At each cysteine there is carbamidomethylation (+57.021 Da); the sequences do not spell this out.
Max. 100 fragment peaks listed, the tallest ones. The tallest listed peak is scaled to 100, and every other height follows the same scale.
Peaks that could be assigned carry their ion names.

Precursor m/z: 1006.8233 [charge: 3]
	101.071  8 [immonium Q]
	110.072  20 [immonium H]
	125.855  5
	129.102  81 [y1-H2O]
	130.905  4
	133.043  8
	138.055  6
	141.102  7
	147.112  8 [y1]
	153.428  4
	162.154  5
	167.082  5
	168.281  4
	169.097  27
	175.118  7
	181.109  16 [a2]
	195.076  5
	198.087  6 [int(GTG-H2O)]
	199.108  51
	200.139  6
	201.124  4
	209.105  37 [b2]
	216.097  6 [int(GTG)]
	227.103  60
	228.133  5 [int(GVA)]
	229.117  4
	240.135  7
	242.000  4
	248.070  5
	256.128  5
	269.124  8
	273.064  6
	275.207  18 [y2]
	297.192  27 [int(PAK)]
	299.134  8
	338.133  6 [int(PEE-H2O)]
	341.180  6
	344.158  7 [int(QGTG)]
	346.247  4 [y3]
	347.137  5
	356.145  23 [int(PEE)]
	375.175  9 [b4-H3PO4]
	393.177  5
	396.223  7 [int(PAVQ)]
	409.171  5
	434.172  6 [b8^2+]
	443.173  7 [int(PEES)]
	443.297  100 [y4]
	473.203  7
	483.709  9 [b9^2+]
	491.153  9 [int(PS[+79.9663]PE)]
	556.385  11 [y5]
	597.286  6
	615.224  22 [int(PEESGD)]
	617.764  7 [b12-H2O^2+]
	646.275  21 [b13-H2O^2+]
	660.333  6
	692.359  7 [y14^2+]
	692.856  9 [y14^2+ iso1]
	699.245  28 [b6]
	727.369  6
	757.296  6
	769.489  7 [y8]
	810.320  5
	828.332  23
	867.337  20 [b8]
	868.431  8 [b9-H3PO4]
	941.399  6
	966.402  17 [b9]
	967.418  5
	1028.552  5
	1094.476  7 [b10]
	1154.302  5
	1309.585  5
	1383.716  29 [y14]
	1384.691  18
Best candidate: HAPS[+79.9663]PEPAVQGTGVAGVPEESGDAAAIPAKK
Posterior probability: 90%
Modified residues: phosphorylation on S4 | Elemental formula: C127H205N36O47P | Theoretical neutral mass: 3017.4495 Da | Explained intensity: 62% | Taxon: Homo sapiens | Residues whose order the peaks leave open: H1-A2, P3-E6, P7-A8, G11-V17, P18-D23

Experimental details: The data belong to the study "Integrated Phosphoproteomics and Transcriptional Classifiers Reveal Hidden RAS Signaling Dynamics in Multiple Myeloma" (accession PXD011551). The material is from Homo sapiens. The digesting enzyme was trypsin. Mass spectrometer Q Exactive Plus, fragmentation HCD.